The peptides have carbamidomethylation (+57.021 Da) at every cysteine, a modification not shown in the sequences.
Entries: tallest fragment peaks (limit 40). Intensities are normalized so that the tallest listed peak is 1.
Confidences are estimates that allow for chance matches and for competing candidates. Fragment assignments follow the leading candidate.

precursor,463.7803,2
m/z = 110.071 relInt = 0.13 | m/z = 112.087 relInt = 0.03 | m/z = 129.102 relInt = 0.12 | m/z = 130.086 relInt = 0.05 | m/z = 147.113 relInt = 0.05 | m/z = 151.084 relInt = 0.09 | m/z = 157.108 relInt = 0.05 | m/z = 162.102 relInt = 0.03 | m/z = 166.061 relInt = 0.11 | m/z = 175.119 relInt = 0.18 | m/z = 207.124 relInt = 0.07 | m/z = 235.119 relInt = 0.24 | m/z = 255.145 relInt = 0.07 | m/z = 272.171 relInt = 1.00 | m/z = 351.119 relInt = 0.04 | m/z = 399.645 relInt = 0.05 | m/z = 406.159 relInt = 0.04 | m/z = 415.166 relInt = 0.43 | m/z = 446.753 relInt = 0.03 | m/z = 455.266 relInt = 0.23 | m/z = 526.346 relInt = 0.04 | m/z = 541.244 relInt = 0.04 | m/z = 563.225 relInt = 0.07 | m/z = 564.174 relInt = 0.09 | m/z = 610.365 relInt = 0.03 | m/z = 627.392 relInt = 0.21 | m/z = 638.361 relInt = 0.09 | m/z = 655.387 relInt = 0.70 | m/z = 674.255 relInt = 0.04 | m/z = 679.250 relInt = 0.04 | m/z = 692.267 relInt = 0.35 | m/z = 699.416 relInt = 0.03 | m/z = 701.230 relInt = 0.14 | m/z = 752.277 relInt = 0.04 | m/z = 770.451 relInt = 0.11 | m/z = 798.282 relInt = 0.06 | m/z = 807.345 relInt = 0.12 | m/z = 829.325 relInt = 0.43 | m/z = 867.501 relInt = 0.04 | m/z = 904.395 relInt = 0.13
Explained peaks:
- imm R-NH3, 112.09
- y1-H2O, 157.11
- y1, 175.12
- y2-NH3, 255.15
- y2, 272.17
- parent-NH3^2, 455.27
- b5, 526.35
- a6, 627.39
- b6-NH3, 638.36
- b6, 655.39
- y6, 699.42
- y7, 770.45
Proposed peptide: RAGKLEPR - 99%
Formula: C39H71N15O11 | Calculated mass: 925.5457 Da | Precursor mass error: +0.3 ppm | Share of listed intensity explained: 47% | Cleavages seen: 5 of 7 | From protein: Myosin-14 (MYH14, Q7Z406) | Location: 703-710 | Species: Homo sapiens | Precursor neutral mass: 925.546 Da | Order not fixed by the main ion series: G3-L5

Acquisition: Sample source (organism): Homo sapiens. Sample details: material: right atrium biopsy; clinical group: mitral valve regurgitation; fraction: 11. Digested with trypsin. The instrument in this experiment was Q Exactive; ions were fragmented by HCD.